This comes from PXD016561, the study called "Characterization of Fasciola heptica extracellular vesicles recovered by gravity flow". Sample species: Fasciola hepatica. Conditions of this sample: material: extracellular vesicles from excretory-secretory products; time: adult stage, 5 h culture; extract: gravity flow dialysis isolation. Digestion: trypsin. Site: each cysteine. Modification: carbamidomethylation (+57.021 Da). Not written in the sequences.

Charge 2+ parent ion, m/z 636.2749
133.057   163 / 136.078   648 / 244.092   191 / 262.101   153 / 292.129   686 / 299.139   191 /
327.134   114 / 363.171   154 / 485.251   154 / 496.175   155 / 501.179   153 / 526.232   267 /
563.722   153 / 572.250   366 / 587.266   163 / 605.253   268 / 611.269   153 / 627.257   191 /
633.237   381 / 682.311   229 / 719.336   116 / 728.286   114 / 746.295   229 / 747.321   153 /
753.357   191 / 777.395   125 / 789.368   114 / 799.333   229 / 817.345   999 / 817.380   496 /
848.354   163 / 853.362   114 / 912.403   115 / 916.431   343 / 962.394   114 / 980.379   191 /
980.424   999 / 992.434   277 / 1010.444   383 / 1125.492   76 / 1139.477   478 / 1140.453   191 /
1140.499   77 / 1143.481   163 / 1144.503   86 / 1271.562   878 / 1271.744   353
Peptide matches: {"GAYYALHSM(ox)EN": "99%"}
Modified residues: oxidation on M9; Molecular formula: C55H78N14O19S; Monoisotopic mass: 1270.5288 Da; Explained intensity: 60%; Bonds covered: 8 of 10; Neutral mass: 1270.535 Da
Peak labels: 817.345 y7 | 980.424 y8 | 292.129 b3 | 136.078 imm(Y) | 1139.477 b10 | 1010.444 b9 | 633.237 y5 | 572.250 y9²⁺ | 992.434 b9-H2O | 526.232 b5 | 799.333 y7-H2O | 244.092 y2-H2O | 299.139 int(YY-CO) | 627.257 p-H2O²⁺ | 753.357 y7-CH4SO | 1143.481 y9 | 496.175 y4 | 485.251 int(YALH) | 262.101 y2 | 501.179 int(HSM(ox)E) | 563.722 y9-NH3²⁺ | 327.134 int(YY) | 962.394 y8-H2O